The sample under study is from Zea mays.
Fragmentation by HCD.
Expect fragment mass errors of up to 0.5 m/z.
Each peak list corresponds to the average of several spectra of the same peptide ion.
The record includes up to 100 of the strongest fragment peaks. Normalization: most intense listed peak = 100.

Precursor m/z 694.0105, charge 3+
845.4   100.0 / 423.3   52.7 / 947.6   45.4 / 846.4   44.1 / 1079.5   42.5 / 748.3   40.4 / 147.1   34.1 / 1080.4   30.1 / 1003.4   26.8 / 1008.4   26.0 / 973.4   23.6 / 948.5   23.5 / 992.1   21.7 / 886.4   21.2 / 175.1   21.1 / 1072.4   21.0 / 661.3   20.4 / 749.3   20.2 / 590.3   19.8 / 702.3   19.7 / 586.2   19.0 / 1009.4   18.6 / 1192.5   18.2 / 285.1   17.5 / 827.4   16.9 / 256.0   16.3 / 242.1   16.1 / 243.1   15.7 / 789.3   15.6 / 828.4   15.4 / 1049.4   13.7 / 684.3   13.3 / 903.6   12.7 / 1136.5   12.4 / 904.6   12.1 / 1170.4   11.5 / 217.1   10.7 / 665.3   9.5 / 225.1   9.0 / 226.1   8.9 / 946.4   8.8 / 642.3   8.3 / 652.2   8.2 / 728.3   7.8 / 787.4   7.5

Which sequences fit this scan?
VSSC(+57.02)GLFHIAYPSASDQLK
Est. probability: 99%

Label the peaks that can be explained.
* 147.1 = y1 +K
* 590.3 = y5
* 661.3 = y6 +A
* 748.3 = y7 +S
* 845.4 = y8 +P
* 423.3 = y8^2+
* 1008.4 = y9 +Y
* 1079.5 = y10 +A
* 1192.5 = y11 +I
* 665.3 = y12^2+ +H
* 947.6 = y17^2+
* 1072.4 = b10
* 789.3 = b15^2+
* 242.1 = y2-18
* 827.4 = y8-18
* 787.4 = y14-17^2+
* 256.0 = b3-18
* 586.2 = b6-18
* 749.3 = y7 13C
* 846.4 = y8 13C
* 1009.4 = y9 13C
* 1080.4 = y10 13C

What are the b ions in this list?
b10 and b15.